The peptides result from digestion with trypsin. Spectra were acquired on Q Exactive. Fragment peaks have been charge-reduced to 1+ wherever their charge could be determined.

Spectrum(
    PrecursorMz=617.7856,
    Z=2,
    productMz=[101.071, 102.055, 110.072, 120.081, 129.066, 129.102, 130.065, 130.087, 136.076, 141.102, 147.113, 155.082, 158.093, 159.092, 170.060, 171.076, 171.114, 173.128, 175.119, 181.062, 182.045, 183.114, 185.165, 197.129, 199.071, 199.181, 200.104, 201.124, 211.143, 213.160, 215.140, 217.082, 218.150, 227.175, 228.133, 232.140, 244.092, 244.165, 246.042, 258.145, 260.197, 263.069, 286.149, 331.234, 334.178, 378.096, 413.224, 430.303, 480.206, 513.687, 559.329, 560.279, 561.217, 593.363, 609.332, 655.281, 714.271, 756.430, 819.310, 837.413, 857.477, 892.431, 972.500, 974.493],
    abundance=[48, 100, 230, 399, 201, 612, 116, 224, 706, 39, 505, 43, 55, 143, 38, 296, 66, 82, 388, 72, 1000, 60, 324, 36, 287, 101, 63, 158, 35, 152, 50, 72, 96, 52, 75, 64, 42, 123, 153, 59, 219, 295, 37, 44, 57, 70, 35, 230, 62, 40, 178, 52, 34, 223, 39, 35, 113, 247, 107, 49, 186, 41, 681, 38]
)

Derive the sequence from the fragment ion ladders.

Neutral precursor mass: 1233.557 Da, from m/z 617.7856 at charge 2+.

y ions in order from the C-terminus, measured from water plus a proton (19.018):
y1 147.113: +128.095 = K
y2 260.197: +113.084 = L/I
y4 430.303: +170.106 = a gap that may be A + V, or G + L/I (this step gives no order)
y5 593.363: +163.060 = Y
y6 756.430: +163.067 = Y
y7 857.477: +101.047 = T
y8 972.500: +115.023 = D
How far from the last y ion to MH+? 262.06 = a gap that may be D + M(+15.99), or M + M (this step gives no order)

For the b series, read from the N-terminus and start from a proton (1.007):
b2 263.069: +262.062 = a gap that may be D + M(+15.99), or M + M (this step gives no order)
b3 378.096: +115.027 = D

Reading, N- to C-terminus: {262.062}DTYY{170.106}LK (unresolved stretches are given as masses). Leu and Ile weigh the same, so both are written L.

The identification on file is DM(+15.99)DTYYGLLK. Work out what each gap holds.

- DM(+15.99): calculated 262.062, observed 262.062
- GL: calculated 170.106, observed 170.106
The peptide's calculated mass is 1233.559 Da.

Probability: 99%
Fragment matches:
m/z 129.102: y1-H2O
m/z 130.087: y1-NH3
m/z 136.076: Y immonium
m/z 147.113: y1
m/z 199.071: b2-CH4SO
m/z 260.197: y2
m/z 263.069: b2
m/z 334.178: internal-YGL
m/z 378.096: b3
m/z 430.303: y4
m/z 560.279: y9++
m/z 593.363: y5
m/z 756.430: y6
m/z 857.477: y7
m/z 972.500: y8